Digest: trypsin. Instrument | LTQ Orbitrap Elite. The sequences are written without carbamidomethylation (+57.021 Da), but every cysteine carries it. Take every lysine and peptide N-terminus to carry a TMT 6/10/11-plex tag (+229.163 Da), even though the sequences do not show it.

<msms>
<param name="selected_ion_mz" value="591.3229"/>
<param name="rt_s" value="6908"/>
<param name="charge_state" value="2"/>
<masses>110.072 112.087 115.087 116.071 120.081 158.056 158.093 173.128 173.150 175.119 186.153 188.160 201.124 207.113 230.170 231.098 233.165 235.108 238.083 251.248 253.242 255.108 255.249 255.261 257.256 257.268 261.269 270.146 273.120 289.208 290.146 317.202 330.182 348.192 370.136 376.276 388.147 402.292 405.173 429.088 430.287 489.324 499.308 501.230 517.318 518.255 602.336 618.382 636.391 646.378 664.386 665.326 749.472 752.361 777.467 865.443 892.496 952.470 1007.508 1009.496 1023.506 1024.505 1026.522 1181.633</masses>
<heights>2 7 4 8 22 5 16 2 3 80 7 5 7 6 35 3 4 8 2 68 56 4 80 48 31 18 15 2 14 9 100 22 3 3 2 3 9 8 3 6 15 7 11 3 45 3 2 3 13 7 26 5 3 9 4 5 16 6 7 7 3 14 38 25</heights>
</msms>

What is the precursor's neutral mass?
1180.631 Da, obtained as 2 × (m/z − 1.00728).

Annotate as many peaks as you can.
112.087 -> R-NH3 immonium, 120.081 -> F immonium, 158.093 -> y_1-NH3+, 173.128 -> int LS-CO, 175.119 -> y_1+, 201.124 -> int LS, 207.113 -> int SF-CO, 230.170 -> whole tag, 235.108 -> int SF, 273.120 -> y_2-NH3+, 289.208 -> a_1+, 290.146 -> y_2+, 317.202 -> b_1+, 330.182 -> int LSF-H2O, 348.192 -> int LSF, 388.147 -> y_3-NH3+, 402.292 -> a_2+, 405.173 -> y_3+, 430.287 -> b_2+, 489.324 -> a_3+, 499.308 -> b_3-H2O+, 501.230 -> y_4-NH3+, 517.318 -> b_3+, 518.255 -> y_4+, 636.391 -> a_4+, 646.378 -> b_4-H2O+, 664.386 -> b_4+, 665.326 -> y_5+, 749.472 -> a_5+, 752.361 -> y_6+, 777.467 -> b_5+, 865.443 -> y_7+, 892.496 -> b_6+, 1181.633 -> prec+

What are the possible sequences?
SLSFLDDR, probability 0.99

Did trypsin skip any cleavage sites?
Missed sites: 0.

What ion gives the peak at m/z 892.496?
The signal at m/z 892.496 corresponds to b_6+, namely the first 6 residues (SLSFLD), charge 1+.